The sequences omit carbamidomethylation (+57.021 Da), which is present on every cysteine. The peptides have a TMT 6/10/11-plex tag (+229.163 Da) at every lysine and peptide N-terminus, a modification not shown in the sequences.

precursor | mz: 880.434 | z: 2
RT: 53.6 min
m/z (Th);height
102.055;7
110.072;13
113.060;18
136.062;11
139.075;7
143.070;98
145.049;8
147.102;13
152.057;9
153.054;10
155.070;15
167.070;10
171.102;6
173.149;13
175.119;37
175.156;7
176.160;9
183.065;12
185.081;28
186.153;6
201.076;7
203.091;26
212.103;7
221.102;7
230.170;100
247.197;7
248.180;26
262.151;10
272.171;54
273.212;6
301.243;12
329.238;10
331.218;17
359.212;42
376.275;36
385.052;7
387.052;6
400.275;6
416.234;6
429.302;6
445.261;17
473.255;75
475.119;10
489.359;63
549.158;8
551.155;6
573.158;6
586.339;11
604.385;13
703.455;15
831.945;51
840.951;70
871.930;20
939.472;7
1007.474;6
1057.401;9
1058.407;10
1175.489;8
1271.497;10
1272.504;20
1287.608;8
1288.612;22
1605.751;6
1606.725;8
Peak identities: 376.275 = y1 +K; 489.359 = y2 +L; 604.385 = y3 +D; 703.455 = y4 +V; 1287.608 = y8; 359.212 = b1 +E; 473.255 = b2 +N; 1057.401 = b6; 1271.497 = b8 +VD; 331.218 = a1; 445.261 = a2; 102.055 = E immonium; 230.170 = tag ion; 1058.407 = b6 isotope
Hits:
- ENPY[Phospho]EDVDLK (99%)
Modifications: phosphorylation on Y4
Molecular formula: C69[13C]8H121N14[15N]2O28P
Explained intensity: 35%
Cleavages seen: 6 of 9
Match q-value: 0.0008
Protein: DENN domain-containing protein 2B (DENND2B, P78524)
Protein positions: 498-507
Precursor neutral mass: 1758.853 Da
Residues whose order the peaks leave open: P3-D6

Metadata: This sample is of Homo sapiens origin. Experimental condition: strain: patient-derived xenograft line GBM84; material: glioblastoma xenograft tumour tissue; health: glioblastoma; method: TMT10plex labelling. Cleavage enzyme: trypsin. Method used for fragmentation: HCD.